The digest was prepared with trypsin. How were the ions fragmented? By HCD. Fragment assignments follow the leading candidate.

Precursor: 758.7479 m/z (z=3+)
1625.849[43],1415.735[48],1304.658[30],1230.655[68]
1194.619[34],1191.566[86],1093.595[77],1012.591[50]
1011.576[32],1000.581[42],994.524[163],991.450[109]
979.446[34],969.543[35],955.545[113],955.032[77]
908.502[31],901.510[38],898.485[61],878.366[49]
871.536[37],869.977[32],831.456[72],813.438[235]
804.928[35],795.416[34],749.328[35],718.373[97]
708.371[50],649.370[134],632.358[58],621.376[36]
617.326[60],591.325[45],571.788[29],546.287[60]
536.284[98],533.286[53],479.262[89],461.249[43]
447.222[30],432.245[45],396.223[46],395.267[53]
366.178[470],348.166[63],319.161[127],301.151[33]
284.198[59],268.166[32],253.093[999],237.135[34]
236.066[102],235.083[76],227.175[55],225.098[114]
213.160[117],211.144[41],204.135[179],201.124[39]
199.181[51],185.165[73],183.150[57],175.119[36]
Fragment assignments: 204.135 is y2, 319.161 is y3, 432.245 is y4, 546.287 is y5, 617.326 is y6, 718.373 is y7, 831.456 is y8, 994.524 is y9, 1093.595 is y10, 1230.655 is y11, 1415.735 is y13, 708.371 is y13^2, 1625.849 is y15, 813.438 is y15^2, 869.977 is y16^2, 898.485 is y17^2, 955.032 is y18^2, 1011.576 is y19^2, 253.093 is b2, 366.178 is b3, 479.262 is b4, 536.284 is b5, 649.370 is b6, 591.325 is b11^2, 301.151 is y3-H2O, 804.928 is y15-NH3^2, 235.083 is b2-H2O, 348.166 is b3-H2O, 461.249 is b4-H2O, 969.543 is b18-H2O^2, 225.098 is a2, 621.376 is a6, 183.150 is internal LP-CO, 199.181 is internal IL-CO, 211.144 is internal LP, 227.175 is internal IL, 237.135 is internal HV, 268.166 is internal GLP, 284.198 is internal ILG, 396.223 is internal PIGQ, 533.286 is internal PIGQH
Putative peptide: DHILGLPIGQHVYLTANIDGK
Confidence: firm, 99%
Mods: none | Formula: C103H164N28O30 | Matched intensity: 77% | Observed mass: 2273.222 Da | Order not fixed by the main ion series: D1-H2, P7-I8, G9-Q10, G20-K21